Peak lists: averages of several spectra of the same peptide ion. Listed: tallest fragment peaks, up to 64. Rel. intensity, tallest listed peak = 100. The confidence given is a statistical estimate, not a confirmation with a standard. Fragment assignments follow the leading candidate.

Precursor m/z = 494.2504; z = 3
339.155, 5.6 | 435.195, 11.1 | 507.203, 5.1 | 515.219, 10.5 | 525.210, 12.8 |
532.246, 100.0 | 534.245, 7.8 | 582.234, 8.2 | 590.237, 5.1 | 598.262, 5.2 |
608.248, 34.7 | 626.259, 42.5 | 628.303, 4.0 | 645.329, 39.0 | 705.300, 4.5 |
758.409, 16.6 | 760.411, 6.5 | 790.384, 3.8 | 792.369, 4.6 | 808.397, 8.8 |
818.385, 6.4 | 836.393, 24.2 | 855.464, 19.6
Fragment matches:
ion	m/z
y3	435.20
y4	532.25
y5	645.33
y6	758.41
y7	855.46
b5	525.21
b6	626.26
b8	836.39
y4-NH3	515.22
y5-NH3	628.30
b5-H2O	507.20
b6-H2O	608.25
b7-H2O	705.30
b8-H2O	818.39
a6	598.26
a8	808.40
Hits:
* HGSWGTPIIPMER [near certain, 99%]

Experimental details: The sample under study is from Zea mays. Fragmentation mode: CID.